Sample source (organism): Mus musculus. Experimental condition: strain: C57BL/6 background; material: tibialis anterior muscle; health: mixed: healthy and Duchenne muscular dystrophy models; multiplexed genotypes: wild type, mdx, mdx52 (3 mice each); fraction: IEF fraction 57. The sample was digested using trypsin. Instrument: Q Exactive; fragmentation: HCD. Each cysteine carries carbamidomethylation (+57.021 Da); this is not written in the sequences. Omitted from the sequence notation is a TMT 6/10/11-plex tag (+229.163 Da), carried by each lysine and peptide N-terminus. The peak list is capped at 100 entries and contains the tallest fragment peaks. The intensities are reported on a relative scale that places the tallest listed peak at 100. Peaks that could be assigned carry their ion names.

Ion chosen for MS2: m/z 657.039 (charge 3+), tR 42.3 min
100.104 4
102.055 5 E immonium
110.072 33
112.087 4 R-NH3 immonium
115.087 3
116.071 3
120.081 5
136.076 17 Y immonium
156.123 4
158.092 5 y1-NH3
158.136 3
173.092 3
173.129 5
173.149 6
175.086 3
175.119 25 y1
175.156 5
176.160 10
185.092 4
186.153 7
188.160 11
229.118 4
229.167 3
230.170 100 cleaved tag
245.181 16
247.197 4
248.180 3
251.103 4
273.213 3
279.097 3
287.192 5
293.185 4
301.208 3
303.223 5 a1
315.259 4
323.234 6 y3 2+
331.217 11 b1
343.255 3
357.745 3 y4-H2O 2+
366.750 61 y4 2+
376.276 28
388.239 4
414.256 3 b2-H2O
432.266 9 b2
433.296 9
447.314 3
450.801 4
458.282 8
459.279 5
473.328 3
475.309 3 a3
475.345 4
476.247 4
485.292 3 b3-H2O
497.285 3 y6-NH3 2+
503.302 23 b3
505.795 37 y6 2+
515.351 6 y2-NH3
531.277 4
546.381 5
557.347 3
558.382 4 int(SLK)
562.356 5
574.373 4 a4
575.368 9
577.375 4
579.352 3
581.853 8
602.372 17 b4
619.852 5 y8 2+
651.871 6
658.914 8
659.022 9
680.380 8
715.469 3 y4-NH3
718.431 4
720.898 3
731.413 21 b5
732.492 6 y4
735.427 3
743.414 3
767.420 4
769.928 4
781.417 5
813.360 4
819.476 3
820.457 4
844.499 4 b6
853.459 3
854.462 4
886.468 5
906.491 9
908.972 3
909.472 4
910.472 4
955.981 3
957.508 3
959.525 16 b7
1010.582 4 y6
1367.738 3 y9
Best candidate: TTAVEIDYDSLKR
Reliability: 99%
Alternative assignments: n/a
PTMs: only the fixed ones
Formula: C81[13C]8H147N19[15N]2O28
Theoretical neutral mass: 1968.0934 Da
Matched intensity: 52%
Bonds covered: 10 of 12
Source protein: FYN-binding protein 1 (Fyb1, O35601)
Residues: 552-564
Species: Mus musculus